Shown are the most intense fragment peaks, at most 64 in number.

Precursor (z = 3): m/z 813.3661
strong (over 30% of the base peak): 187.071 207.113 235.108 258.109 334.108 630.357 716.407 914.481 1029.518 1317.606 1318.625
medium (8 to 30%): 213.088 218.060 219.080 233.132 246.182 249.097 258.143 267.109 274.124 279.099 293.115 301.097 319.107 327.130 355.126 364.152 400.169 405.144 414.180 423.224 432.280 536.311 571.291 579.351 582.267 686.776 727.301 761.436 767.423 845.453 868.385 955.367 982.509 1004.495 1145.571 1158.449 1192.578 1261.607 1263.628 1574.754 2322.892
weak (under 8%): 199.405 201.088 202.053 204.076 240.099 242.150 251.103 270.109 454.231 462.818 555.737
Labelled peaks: 246.182 = y2 +VK, 432.280 = y4 +SV, 579.351 = y5 +F, 716.407 = y6 +H, 845.453 = y7 +E, 423.224 = y7^2, 982.509 = y8 +H, 1145.571 = y9 +Y, 1317.606 = y11 +GD, 1574.754 = y14 +GTV, 187.071 = b2 +GE, 258.109 = b3 +A, 240.099 = b3-18, 355.126 = b4-18, 258.143 = internal GTV, 301.097 = internal C(cam)GT-18, 319.107 = internal C(cam)GT, 334.108 = internal DAM(ox), 405.144 = internal ADAM(ox), 414.180 = internal EHF
Top hit: GEADAM(ox)IC(cam)GTVGDYHEHFSVVK (confidence 99%)
PTMs: oxidation on M6 and carbamidomethylation on C8
Monoisotopic mass: 2437.0678 Da
Precursor error: +3.5 ppm
Explained intensity: 42%
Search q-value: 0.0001
Further peaks fit a co-eluting peptide: AYEAYDFHEVVQR, 2+, precursor 813.88. Ions: 235.108 = b2, 364.152 = b3, 630.357 = y5, 914.481 = y7, 1192.578 = y9

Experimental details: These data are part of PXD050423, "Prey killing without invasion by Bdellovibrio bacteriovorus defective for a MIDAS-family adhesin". Urea denaturation, TCEP reduction, chloroacetamide alkylation, LysC and trypsin digestion, C18 stage-tip desalting; nanoLC (C18, 120 min gradient) on Q Exactive, DDA, HCD. Digestion: trypsin. Spectra from Q Exactive, fragmentation method HCD.